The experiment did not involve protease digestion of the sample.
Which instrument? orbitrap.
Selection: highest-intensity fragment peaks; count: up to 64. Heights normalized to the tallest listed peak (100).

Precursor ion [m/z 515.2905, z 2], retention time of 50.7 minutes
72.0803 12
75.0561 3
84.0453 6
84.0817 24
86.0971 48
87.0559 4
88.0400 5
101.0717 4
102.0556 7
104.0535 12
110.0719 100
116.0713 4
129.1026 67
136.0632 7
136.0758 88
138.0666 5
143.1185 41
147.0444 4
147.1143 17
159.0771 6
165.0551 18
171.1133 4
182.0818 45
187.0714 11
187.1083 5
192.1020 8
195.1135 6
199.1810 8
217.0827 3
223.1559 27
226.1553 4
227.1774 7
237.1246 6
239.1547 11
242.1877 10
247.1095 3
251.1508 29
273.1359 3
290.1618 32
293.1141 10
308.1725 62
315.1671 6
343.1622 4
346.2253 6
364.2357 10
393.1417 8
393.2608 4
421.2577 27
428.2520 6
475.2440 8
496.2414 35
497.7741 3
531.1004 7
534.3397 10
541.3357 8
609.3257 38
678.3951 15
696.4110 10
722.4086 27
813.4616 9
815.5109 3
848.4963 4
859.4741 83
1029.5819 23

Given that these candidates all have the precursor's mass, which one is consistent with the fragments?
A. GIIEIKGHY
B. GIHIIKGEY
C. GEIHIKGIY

Option B. How many b and y ions match? 4 for A, 10 for B and 4 for C.

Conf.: near certain
Peak assignments:
182.0818  y1
496.2414  y4
609.3257  y5
722.4086  y6
859.4741  y7
171.1133  b2
308.1725  b3
421.2577  b4
534.3397  b5
848.4963  b8
293.1141  y2-H2O
290.1618  b3-H2O
143.1185  a2
393.2608  a4
1029.5819  precursor
159.0771  int. GE-CO
187.0714  int. GE
199.1810  int. II-CO
223.1559  int. IH-CO
227.1774  int. II
242.1877  int. IK
251.1508  int. IH
315.1671  int. KGE
364.2357  int. IHI
428.2520  int. IKGE
84.0453  Imm-E-H2O
84.0817  Imm-K-NH3
86.0971  Imm-L/I
102.0556  Imm-E
110.0719  Imm-H
136.0758  Imm-Y